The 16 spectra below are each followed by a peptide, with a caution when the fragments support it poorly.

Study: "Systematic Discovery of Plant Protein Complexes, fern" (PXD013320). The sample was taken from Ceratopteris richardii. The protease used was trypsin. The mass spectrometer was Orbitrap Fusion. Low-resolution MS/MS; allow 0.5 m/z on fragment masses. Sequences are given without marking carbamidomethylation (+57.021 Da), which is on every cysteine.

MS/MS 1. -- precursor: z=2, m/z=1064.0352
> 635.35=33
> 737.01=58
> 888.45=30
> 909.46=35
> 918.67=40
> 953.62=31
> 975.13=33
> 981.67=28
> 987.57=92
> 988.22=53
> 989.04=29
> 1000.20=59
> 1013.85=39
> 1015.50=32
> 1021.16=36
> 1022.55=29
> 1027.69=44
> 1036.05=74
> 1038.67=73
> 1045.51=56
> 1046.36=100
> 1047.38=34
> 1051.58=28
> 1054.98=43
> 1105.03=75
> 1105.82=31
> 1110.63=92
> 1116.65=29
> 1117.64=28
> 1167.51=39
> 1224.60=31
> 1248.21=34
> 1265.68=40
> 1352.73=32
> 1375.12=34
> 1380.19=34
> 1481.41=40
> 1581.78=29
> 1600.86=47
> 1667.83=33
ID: QFLASGGNSGGLQQFDVFVR 90%
PTMs: none
Matched intensity: 18%
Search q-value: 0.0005
Precursor neutral mass: 2126.056 Da
Assigned peaks:
635.35 y5
1038.67 y8
1265.68 y11
1352.73 y12
1667.83 y16
1000.20 y19(2+)
1054.98 parent-18(2+)

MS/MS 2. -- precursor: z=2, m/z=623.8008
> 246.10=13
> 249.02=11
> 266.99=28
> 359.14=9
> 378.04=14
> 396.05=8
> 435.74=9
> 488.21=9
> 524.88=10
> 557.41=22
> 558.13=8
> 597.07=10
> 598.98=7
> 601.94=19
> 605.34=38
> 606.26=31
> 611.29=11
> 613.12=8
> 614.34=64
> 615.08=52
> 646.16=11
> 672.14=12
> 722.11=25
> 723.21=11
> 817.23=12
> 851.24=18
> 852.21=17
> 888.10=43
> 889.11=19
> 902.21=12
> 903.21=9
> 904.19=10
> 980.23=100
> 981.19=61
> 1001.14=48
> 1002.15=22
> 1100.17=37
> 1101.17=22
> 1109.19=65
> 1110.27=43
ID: HEEEFSEIVK 99%
PTMs: none
Matched intensity: 72%
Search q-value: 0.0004
Precursor neutral mass: 1245.587 Da
Assigned peaks:
246.10 y2
359.14 y3
488.21 y4
722.11 y6
851.24 y7
980.23 y8
1109.19 y9
266.99 b2
396.05 b3
524.88 b4
672.14 b5
888.10 b7
1001.14 b8
1100.17 b9
558.13 y5-17
249.02 b2-18
378.04 b3-18
614.34 parent-18(2+)
723.21 y6 iso1
889.11 b7 iso1
981.19 y8 iso1
1002.15 b8 iso1
1101.17 b9 iso1
1110.27 y9 iso1

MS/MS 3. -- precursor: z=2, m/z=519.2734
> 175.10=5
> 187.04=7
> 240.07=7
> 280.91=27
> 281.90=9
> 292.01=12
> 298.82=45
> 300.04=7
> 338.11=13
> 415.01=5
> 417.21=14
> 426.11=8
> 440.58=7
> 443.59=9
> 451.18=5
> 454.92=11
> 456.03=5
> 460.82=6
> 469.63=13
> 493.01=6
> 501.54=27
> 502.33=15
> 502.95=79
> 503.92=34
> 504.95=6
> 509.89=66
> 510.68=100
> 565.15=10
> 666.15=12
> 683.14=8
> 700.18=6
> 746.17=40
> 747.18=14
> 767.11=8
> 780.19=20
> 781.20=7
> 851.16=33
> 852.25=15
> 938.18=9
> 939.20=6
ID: VSANTNIYR 99%
PTMs: none
Matched intensity: 37%
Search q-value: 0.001
Precursor neutral mass: 1036.532 Da
Assigned peaks:
175.10 y1
338.11 y2
451.18 y3
565.15 y4
666.15 y5
780.19 y6
851.16 y7
426.11 y7(2+)
938.18 y8
469.63 y8(2+)
187.04 b2
700.18 b7
417.21 y7-18(2+)
240.07 b3-18
454.92 b5-18
683.14 b7-17
509.89 parent-18(2+)
781.20 y6 iso1
852.25 y7 iso1
939.20 y8 iso1

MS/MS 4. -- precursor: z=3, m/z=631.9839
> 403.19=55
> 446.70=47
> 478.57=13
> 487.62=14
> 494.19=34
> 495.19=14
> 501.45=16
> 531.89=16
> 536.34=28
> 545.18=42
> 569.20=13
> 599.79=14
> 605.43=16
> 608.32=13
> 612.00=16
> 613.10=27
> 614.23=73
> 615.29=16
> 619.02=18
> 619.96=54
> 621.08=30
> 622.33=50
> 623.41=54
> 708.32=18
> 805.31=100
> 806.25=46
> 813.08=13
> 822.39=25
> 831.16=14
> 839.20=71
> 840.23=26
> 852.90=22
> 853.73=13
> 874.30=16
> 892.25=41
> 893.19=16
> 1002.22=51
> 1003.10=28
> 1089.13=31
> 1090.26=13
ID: HLSDVDDGYSPTLPHLK 99%
PTMs: none
Matched intensity: 59%
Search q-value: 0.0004
Precursor neutral mass: 1892.930 Da
Assigned peaks:
494.19 y4
708.32 y6
805.31 y7
403.19 y7(2+)
892.25 y8
446.70 y8(2+)
614.23 y11(2+)
822.39 y15(2+)
839.20 b8
1002.22 b9
501.45 b9(2+)
545.18 b10(2+)
874.30 b16(2+)
495.19 y4 iso1
806.25 y7 iso1
840.23 b8 iso1
893.19 y8 iso1
1003.10 b9 iso1

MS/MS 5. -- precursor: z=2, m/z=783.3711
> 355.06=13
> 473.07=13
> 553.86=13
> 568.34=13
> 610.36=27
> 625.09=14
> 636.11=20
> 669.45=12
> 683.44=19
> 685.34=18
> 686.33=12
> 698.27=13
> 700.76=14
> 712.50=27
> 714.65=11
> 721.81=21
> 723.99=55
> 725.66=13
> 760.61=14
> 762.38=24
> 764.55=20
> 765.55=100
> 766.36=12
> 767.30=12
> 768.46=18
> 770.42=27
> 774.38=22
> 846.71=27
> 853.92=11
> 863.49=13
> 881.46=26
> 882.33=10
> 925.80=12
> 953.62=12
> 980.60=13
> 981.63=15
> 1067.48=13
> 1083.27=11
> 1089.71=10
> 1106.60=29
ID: NADGDIVSAIM(ox)ELTT 90%
PTMs: oxidation on M11
Matched intensity: 20%
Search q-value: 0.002
Precursor neutral mass: 1564.728 Da
Assigned peaks:
610.36 y5
881.46 y8
980.60 y9
473.07 b5
685.34 b7
863.49 y8-18
568.34 b6-18
774.38 parent-18(2+)
882.33 y8 iso1

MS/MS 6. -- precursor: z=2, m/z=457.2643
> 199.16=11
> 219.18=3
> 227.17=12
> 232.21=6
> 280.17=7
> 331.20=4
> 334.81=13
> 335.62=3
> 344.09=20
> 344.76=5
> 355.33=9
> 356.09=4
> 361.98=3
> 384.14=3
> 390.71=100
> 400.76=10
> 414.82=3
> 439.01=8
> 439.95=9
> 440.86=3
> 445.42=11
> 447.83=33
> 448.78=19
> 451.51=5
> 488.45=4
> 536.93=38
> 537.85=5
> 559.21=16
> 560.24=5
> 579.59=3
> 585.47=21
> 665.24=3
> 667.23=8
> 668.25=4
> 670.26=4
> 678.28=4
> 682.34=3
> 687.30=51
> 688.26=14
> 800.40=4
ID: ILQNNVGR 99%
PTMs: none
Matched intensity: 46%
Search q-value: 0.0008
Precursor neutral mass: 912.514 Da
Assigned peaks:
232.21 y2
331.20 y3
445.42 y4
559.21 y5
280.17 y5(2+)
687.30 y6
344.09 y6(2+)
800.40 y7
400.76 y7(2+)
227.17 b2
355.33 b3
682.34 b6
670.26 y6-17
665.24 b6-17
199.16 a2
447.83 parent-18(2+)
560.24 y5 iso1
688.26 y6 iso1

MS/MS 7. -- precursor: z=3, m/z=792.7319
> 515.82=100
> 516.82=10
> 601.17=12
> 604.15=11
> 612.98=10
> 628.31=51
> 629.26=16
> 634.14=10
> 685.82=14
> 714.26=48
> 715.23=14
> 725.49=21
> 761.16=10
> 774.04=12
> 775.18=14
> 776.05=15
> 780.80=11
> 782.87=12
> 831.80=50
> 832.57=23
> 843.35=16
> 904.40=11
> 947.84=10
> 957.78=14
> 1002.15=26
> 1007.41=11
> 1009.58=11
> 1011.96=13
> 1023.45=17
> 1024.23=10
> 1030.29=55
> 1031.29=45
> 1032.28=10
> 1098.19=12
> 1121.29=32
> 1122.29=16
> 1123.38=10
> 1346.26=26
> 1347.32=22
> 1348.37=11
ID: M(ox)VQLLIEYDPQPPYDVGAPSK 90%
PTMs: oxidation on M1
Matched intensity: 56%
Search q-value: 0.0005
Precursor neutral mass: 2375.174 Da
Assigned peaks:
1030.29 y10
515.82 y10(2+)
628.31 y12(2+)
685.82 y13(2+)
831.80 y15(2+)
601.17 b5
714.26 b6
843.35 b7
1121.29 b9
1023.45 b18(2+)
715.23 b6 iso1
1031.29 y10 iso1
1122.29 b9 iso1

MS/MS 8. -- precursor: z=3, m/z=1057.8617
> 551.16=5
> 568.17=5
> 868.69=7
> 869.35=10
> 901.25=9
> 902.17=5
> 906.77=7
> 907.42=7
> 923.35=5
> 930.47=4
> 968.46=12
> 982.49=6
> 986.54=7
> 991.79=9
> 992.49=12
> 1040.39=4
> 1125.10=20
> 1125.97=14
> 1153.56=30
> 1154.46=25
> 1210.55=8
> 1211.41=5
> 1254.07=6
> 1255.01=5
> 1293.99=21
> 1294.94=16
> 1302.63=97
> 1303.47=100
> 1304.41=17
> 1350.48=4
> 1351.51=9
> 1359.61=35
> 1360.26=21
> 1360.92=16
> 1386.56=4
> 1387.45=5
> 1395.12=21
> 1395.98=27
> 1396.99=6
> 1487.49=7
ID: VVAIANPSNGPSTSQQSDYVAAISSLHSASGR 90%
PTMs: none
Matched intensity: 41%
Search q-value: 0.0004
Precursor neutral mass: 3170.563 Da
Assigned peaks:
982.49 y19(2+)
1125.10 y22(2+)
1153.56 y23(2+)
1210.55 y24(2+)
1254.07 y25(2+)
1302.63 y26(2+)
1359.61 y27(2+)
1395.12 y28(2+)
968.46 y29(3+)
1487.49 y30(2+)
991.79 y30(3+)
568.17 b6
923.35 b10

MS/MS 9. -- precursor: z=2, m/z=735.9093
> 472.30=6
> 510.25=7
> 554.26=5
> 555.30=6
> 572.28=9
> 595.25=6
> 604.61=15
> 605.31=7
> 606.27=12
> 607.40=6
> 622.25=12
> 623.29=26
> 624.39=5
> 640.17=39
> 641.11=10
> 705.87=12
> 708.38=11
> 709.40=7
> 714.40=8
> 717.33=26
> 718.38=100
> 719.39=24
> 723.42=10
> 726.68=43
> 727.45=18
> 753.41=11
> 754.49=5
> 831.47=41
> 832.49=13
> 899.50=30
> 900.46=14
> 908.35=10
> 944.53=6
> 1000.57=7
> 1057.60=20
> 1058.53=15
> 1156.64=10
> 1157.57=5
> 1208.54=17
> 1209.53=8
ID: SNIVGTPAAMLLQR 90%
PTMs: none
Matched intensity: 28%
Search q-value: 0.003
Precursor neutral mass: 1469.804 Da
Assigned peaks:
899.50 y8
1000.57 y9
1057.60 y10
1156.64 y11
572.28 b6
714.40 y6-17
554.26 b6-18
555.30 b6-17
723.42 b8-17
726.68 parent-18(2+)
900.46 y8 iso1
1058.53 y10 iso1
1157.57 y11 iso1

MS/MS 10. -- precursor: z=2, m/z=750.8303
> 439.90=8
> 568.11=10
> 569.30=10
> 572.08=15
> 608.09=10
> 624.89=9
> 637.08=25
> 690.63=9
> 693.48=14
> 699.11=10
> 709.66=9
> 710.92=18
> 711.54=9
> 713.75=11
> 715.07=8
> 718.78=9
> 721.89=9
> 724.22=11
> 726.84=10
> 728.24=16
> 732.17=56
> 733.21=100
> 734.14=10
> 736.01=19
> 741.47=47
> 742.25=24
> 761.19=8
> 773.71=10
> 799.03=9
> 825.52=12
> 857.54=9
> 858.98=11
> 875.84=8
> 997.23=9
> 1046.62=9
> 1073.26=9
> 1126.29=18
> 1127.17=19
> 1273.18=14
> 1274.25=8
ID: NLM(ox)ETAEQEYEK 99%
PTMs: oxidation on M3
Matched intensity: 22%
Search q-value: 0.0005
Precursor neutral mass: 1499.646 Da
Assigned peaks:
568.11 y4
997.23 y8
1126.29 y9
1273.18 y10
637.08 y10(2+)
439.90 y7-18(2+)
741.47 parent-18(2+)
1274.25 y10 iso1

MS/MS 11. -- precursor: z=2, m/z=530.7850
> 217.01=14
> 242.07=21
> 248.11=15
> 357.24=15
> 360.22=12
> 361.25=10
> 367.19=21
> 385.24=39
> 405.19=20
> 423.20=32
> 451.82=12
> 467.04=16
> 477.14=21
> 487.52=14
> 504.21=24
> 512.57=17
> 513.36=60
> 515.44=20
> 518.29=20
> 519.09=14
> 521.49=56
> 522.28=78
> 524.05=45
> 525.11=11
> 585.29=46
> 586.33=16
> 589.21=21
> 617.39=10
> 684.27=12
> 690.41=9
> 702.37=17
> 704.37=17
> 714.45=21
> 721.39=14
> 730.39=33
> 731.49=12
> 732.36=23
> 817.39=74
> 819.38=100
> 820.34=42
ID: LQDSLVTER 90%
PTMs: none
Matched intensity: 28%
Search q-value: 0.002
Precursor neutral mass: 1059.555 Da
Assigned peaks:
405.19 y3
504.21 y4
617.39 y5
704.37 y6
819.38 y7
242.07 b2
357.24 b3
521.49 parent-18(2+)
820.34 y7 iso1

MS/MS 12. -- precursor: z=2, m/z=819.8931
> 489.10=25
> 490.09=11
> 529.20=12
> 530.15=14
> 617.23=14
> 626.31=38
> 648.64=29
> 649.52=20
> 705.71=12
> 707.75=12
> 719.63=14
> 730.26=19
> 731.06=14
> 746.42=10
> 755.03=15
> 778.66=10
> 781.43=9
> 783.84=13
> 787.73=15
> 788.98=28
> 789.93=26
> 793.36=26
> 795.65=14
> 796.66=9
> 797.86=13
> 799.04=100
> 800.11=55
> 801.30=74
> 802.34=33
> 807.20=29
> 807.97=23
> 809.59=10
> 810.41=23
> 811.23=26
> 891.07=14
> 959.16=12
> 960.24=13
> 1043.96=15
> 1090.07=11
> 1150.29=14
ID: VYDGDM(ox)IVLQGQER 90%
PTMs: oxidation on M6
Matched intensity: 8%
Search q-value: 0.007
Precursor neutral mass: 1637.772 Da
Assigned peaks:
489.10 y4
617.23 y5
730.26 y6
490.09 y4 iso1

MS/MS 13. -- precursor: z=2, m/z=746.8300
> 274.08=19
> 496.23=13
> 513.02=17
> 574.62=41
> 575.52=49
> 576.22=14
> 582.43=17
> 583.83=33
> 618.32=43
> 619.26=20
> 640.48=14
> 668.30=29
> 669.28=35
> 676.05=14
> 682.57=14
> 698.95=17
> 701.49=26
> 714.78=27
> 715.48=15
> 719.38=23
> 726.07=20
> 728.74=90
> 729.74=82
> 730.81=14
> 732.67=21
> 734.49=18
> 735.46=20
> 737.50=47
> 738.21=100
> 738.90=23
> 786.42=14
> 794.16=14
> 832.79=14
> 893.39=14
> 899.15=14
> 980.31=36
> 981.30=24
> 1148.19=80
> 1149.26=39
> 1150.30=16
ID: GVTSPAGECCDALR 90%
PTMs: only the fixed ones
Matched intensity: 33%
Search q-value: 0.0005
Precursor neutral mass: 1491.645 Da
Assigned peaks:
794.16 y6
980.31 y8
1148.19 y10
574.62 y10(2+)
618.32 y11(2+)
669.28 y12(2+)
513.02 b6
698.95 b8
737.50 parent-18(2+)
981.30 y8 iso1
1149.26 y10 iso1

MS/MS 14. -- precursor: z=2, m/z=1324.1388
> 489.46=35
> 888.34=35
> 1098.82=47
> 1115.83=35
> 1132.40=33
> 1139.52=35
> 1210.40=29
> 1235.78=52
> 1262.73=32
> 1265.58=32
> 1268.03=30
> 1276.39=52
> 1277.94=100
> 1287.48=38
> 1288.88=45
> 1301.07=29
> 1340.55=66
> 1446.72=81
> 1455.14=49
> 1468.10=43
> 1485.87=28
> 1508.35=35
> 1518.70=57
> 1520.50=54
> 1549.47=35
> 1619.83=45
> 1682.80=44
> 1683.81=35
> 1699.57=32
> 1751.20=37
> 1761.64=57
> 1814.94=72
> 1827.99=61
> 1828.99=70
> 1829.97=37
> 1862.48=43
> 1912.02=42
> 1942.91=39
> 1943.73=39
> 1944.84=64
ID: VNASYGLDPNVANAIMEAAQEVADGK 60%
Precursor neutral mass: 2646.263 Da
Assigned peaks:
489.46 y5
888.34 y9
1446.72 y14
1827.99 y18
1942.91 y19
1828.99 y18 iso1
1943.73 y19 iso1

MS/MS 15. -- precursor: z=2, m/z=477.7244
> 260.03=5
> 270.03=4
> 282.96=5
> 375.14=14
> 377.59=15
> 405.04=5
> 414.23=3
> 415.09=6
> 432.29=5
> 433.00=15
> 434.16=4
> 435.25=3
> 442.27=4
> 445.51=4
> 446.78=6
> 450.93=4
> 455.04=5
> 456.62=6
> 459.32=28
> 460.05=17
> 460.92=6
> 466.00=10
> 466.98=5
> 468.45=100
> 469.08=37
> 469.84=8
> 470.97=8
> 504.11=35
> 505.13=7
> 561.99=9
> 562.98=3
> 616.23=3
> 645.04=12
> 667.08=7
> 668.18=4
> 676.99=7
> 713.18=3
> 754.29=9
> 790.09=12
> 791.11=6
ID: EASYEDIK 99%
PTMs: none
Matched intensity: 52%
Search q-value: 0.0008
Precursor neutral mass: 953.434 Da
Assigned peaks:
375.14 y3
504.11 y4
754.29 y6
377.59 y6(2+)
270.03 b3-18
433.00 b4-18
561.99 b5-18
790.09 b7-18
468.45 parent-18(2+)
434.16 b4-18 iso1
505.13 y4 iso1
562.98 b5-18 iso1
791.11 b7-18 iso1

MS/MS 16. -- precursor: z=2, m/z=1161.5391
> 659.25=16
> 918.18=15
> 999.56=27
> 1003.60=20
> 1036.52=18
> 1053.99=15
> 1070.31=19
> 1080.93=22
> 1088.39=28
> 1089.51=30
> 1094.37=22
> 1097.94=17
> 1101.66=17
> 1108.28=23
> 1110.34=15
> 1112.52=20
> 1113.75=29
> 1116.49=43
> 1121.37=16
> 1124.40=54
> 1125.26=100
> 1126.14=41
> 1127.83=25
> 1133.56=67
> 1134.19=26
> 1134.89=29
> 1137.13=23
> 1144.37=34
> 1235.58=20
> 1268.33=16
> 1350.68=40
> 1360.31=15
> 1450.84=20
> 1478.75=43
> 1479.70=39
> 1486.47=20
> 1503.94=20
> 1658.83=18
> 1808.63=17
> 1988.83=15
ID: GGQGESGATVENAQTYNNNLAAR 60%
Precursor neutral mass: 2321.064 Da
Assigned peaks:
1036.52 y9
1235.58 y11
1478.75 y13
1070.31 b12-17
1988.83 b20-17
1479.70 y13 iso1